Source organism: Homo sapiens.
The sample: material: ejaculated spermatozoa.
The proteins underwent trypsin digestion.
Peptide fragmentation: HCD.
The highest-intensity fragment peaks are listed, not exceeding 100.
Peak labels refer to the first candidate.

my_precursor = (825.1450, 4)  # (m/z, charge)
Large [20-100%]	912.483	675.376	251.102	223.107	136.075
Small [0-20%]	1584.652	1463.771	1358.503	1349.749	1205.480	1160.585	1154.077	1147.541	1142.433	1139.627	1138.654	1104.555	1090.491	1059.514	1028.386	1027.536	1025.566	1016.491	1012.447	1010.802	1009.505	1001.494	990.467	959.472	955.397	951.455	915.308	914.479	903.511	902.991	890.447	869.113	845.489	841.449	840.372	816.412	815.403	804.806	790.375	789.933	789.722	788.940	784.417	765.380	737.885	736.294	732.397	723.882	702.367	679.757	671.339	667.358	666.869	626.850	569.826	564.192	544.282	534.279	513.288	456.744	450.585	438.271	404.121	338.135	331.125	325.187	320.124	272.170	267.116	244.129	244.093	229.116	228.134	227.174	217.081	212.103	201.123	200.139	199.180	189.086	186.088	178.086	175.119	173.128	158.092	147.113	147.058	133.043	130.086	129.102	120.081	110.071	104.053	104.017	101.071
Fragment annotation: 175.119 is y1 +R, 534.279 is y4 +C(+57.02)AK, 671.339 is y5 +H, 784.417 is y6 +I, 841.449 is y7 +G, 912.483 is y8 +A, 456.744 is y8^2+, 1025.566 is y9 +L, 513.288 is y9^2+, 1138.654 is y10 +L, 569.826 is y10^2+, 626.850 is y11^2+ +N, 1349.749 is y12 +P, 675.376 is y12^2+, 450.585 is y12^3+, 1463.771 is y13 +N, 732.397 is y13^2+, 788.940 is y14^2+ +L, 845.489 is y15^2+ +L, 902.991 is y16^2+ +D, 1104.555 is y19^2+ +DC(+57.02)Q, 1154.077 is y20^2+ +V, 815.403 is y21^3+ +H, 1016.491 is y26^3+, 251.102 is b2 +SY, 338.135 is b3 +S, 1205.480 is b10, 804.806 is b13^2+ +C(+57.02)QD, 158.092 is y1-NH3, 666.869 is y12-NH3^2+, 723.882 is y13-NH3^2+, 320.124 is b3-H2O, 564.192 is b5-NH3, 223.107 is a2, 189.086 is int(SE-CO), 199.180 is int(LL-CO), 200.139 is int(AK), 201.123 is int(DL-CO), 212.103 is int(NP), 217.081 is int(SE), 227.174 is int(LL), 228.134 is int(NL), 229.116 is int(DL), 244.093 is int(EN), 325.187 is int(LNP), 331.125 is int(SEN), 404.121 is int(DC(+57.02)Q), 438.271 is int(LLNP), 101.071 is imm(Q), 110.071 is imm(H), 133.043 is imm(C(cam)), 136.075 is imm(Y)
Proposed sequence: SYSENLC(+57.02)HVDC(+57.02)QDLLNPNLLAGIHC(+57.02)AKR [very strong, 99%]
Elemental formula: C138H221N43O45S3
Calculated monoisotopic mass: 3296.5489 Da
Error: +0.6 ppm
Share of listed intensity explained: 72%
Source protein: Lysozyme-like protein 6 (LYZL6, O75951)
Protein positions: 88-115
Species: Homo sapiens
Measured neutral mass: 3296.551 Da
Order taken from the database: S1-Y2, E4-C7, C11-Q12, C25-K27